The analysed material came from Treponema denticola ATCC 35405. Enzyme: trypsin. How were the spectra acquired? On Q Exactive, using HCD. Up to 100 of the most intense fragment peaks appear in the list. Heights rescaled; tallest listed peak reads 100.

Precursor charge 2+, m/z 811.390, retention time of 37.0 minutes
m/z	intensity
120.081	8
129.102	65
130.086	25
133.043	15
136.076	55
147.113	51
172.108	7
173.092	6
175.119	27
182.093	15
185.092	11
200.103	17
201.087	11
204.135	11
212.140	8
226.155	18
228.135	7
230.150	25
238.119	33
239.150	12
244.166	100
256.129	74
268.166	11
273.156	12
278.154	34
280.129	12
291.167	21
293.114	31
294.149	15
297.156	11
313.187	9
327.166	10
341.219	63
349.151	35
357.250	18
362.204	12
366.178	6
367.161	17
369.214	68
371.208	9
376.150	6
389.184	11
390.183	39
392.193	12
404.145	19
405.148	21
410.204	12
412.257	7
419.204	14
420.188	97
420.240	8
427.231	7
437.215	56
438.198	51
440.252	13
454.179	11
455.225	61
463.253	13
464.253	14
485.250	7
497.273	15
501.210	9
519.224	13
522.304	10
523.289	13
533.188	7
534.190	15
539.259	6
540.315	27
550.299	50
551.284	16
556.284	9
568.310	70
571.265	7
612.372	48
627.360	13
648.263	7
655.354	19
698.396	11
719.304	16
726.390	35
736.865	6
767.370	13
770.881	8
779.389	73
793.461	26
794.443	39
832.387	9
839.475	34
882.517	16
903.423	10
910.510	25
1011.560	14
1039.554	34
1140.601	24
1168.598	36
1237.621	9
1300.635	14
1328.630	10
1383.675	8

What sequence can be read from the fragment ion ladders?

The neutral mass calculated from the precursor m/z 811.390 and charge 2+ is 1620.765 Da.

Here is the y series, read from the C-terminus and starting from water plus a proton (19.018):
y1 147.113: +128.095 = K
y2 294.149: +147.036 = M(+15.99)
y3 454.179: +160.030 = C(+57.02)
From the last y ion to the whole peptide (MH+): 1167.59 = residues not identified by this step

b ions: N-terminus first, starting mass one proton (1.007):
b? 371.208: +370.201 = residues not identified by this step
b? 485.250: +114.042 = N
b? 556.284: +71.034 = A
b? 655.354: +99.070 = V
b? 726.390: +71.036 = A
b? 839.475: +113.085 = L/I
b? 910.510: +71.035 = A
b? 1039.554: +129.044 = E
b? 1168.598: +129.044 = E
b? 1328.630: +160.032 = C(+57.02)
From the end of the b ladder to the whole peptide (MH+, less water): 275.13 = possibly F + Q, or K + M(+15.99) (order not shown)

Combined: [370.201]NAVALAEEC[Carbamidomethyl]M[Oxidation]K. These steps give only the mass of each gap. L is written for L/I.

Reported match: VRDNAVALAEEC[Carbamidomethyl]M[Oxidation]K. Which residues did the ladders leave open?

370.201 = VRD (calculated 370.196)
The peptide's calculated mass is 1620.760 Da.

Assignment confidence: 99%
Peaks accounted for:
129.102,y1-H2O
130.086,y1-NH3
133.043,imm(C(cam))
147.113,y1
230.150,y2-CH4SO
239.150,b2-NH3
294.149,y2
371.208,b3
390.183,y3-CH4SO
420.240,b8(2+)
454.179,y3
485.250,b4
519.224,y4-CH4SO
539.259,b5-NH3
556.284,b5
627.360,a6
648.263,y5-CH4SO
655.354,b6
698.396,a7
719.304,y6-CH4SO
726.390,b7
779.389,parent-CH4SO(2+)
832.387,y7-CH4SO
839.475,b8
882.517,a9
903.423,y8-CH4SO
910.510,b9
1011.560,a10
1039.554,b10
1140.601,a11
1168.598,b11
1300.635,a12
1328.630,b12